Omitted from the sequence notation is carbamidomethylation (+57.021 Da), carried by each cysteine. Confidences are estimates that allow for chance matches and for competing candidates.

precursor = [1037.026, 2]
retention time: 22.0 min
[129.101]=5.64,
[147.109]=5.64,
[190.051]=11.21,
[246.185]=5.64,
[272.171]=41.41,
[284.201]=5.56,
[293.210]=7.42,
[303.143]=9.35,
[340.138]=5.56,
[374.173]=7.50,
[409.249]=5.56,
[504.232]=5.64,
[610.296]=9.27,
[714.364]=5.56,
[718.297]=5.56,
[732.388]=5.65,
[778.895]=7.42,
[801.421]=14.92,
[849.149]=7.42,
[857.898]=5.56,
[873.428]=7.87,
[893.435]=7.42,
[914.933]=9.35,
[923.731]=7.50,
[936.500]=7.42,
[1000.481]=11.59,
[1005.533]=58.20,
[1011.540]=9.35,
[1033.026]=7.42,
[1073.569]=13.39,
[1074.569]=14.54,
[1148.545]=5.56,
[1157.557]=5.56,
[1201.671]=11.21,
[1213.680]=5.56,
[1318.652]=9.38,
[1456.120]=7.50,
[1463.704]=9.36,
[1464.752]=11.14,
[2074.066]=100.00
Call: (ac)-M(ox)LAVHFDKPGGPENLYVK (very likely, 90%)
PTMs: acetylation on the N-terminus and oxidation on M1
Chemical formula: C95H145N23O27S
Monoisotopic mass: 2072.0401 Da
Matched intensity: 23%
Cleavages seen: 8 of 17
Source protein: Quinone oxidoreductase PIG3 (TP53I3, Q53FA7)
Position in protein: 1-18
Protein's organism: Homo sapiens
Neutral mass: 2072.037 Da
Stretches of unproven order: V4-H5, F6-D7, P9-L15, V17-K18
Annotation:
190.05 → b(1)
246.19 → y(2)
303.14 → b(2)
374.17 → b(3)
409.25 → y(3)
610.30 → b(5)
732.39 → y(13)(2+)
936.50 → b(8)-CH4SO
1000.48 → b(8)
1073.57 → y(10)
1074.57 → y(10) 13C
1201.67 → y(11)

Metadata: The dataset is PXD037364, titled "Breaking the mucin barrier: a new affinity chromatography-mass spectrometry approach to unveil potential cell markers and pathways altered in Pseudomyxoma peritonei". The study's record names Homo sapiens and Trypanosoma cruzi cruzi. Digestion enzyme: trypsin. Tandem mass spectra were obtained on TripleTOF 6600.